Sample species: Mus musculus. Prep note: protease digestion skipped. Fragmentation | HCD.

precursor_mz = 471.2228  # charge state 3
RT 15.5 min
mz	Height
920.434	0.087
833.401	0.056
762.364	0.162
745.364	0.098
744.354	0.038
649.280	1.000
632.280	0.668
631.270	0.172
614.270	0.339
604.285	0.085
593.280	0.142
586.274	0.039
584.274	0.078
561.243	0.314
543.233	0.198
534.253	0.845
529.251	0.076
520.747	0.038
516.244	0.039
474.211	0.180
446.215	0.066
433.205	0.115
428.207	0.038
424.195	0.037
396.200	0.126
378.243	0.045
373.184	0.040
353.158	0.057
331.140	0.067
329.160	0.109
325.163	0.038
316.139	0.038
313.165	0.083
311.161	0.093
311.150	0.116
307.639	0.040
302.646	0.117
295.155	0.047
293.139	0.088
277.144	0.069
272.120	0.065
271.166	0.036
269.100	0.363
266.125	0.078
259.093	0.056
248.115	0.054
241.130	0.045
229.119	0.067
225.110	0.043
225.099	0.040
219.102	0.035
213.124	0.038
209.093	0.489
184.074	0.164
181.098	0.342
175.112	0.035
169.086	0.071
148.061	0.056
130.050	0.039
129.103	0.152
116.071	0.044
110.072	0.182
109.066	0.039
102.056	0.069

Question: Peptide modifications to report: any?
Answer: No, none to report.

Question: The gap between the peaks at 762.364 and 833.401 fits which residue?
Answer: The step is 71.037; alanine (A) has residue mass 71.037 and matches it.

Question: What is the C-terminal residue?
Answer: Glutamate (E).

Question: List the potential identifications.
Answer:
  EPGAHSALDTREE	0.99

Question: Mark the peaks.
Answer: 102.056 a1 | 110.072 imm(H) | 130.050 y1-H2O | 148.061 y1 | 209.093 b2-H2O | 225.099 int HS | 229.119 int LD | 259.093 y2-H2O | 266.125 int GAH | 316.139 y5-H2O²⁺ | 353.158 int GAHS | 373.184 b8-H2O²⁺ | 428.207 y12³⁺ | 433.205 y3 | 474.211 b5-H2O | 516.244 y4-H2O | 529.251 y9²⁺ | 534.253 y4 | 561.243 b6-H2O | 584.274 y11-H2O²⁺ | 593.280 y11²⁺ | 631.270 y5-H2O | 632.280 b7-H2O | 649.280 y5 | 744.354 y6-H2O | 745.364 b8-H2O | 762.364 y6 | 833.401 y7 | 920.434 y8